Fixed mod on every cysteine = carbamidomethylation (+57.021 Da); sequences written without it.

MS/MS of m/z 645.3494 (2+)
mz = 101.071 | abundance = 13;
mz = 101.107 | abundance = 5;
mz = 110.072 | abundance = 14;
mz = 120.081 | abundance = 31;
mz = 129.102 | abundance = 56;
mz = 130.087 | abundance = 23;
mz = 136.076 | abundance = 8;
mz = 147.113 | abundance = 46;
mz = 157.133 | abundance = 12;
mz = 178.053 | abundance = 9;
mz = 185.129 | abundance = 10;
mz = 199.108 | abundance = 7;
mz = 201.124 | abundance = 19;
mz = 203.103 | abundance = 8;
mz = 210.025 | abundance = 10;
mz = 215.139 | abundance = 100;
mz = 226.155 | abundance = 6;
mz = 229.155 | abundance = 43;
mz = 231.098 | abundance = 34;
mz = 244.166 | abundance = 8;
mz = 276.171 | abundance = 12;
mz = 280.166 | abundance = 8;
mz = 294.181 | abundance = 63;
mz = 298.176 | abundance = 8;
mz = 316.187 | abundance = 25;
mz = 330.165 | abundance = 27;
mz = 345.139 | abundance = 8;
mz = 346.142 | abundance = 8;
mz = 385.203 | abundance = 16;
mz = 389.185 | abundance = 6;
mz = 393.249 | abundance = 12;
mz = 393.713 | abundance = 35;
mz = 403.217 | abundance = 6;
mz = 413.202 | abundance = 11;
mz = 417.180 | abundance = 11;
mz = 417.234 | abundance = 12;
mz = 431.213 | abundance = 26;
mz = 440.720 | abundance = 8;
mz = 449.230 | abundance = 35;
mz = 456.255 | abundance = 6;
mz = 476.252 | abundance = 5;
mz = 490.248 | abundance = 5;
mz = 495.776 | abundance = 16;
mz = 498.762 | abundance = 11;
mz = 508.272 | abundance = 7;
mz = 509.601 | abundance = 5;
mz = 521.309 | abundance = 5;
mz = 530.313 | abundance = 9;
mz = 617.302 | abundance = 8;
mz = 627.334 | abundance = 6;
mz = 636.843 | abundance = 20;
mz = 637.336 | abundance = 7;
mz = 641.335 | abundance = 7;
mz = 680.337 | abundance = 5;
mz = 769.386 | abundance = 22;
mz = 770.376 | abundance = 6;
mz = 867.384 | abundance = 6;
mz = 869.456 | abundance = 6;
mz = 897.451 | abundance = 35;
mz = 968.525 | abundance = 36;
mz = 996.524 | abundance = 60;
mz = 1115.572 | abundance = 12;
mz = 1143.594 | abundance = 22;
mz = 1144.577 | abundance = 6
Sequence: ALDRGQQQVFK
P(correct): 99%
Modified residues: none | Precursor error: -3.5 ppm | Explained intensity: 52% | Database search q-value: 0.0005 | Neutral mass: 1288.684 Da | Cleavage: one end was not made by the enzyme | Residues the ladder does not order: A1-L2, G5-Q6
Ions assigned: 294.181 is y(2); 996.524 is b(9); 129.102 is y(1)-H2O; 147.113 is y(1); 968.525 is a(9); 897.451 is b(8); 449.230 is b(8)(2+); 120.081 is imm F; 130.087 is y(1)-NH3; 1143.594 is b(10); 769.386 is b(7); 636.843 is p-NH3(2+); 385.203 is b(7)(2+); 495.776 is y(8)(2+); 101.071 is imm Q; 393.249 is y(3); 157.133 is a(2); 276.171 is y(2)-H2O; 498.762 is b(9)(2+); 185.129 is b(2); 440.720 is b(8)-NH3(2+); 641.335 is b(6); 456.255 is b(4); 869.456 is a(8); 521.309 is y(4); 101.107 is imm K; 490.248 is b(9)-NH3(2+)

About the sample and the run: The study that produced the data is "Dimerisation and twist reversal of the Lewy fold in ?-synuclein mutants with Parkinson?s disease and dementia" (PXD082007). The sample originates from Homo sapiens. Sample details: material: brain; extract: sarkosyl-insoluble fraction; method: label-free LC-MS/MS, Q Exactive Plus. Digestion was done with trypsin. The data were collected using HCD fragmentation.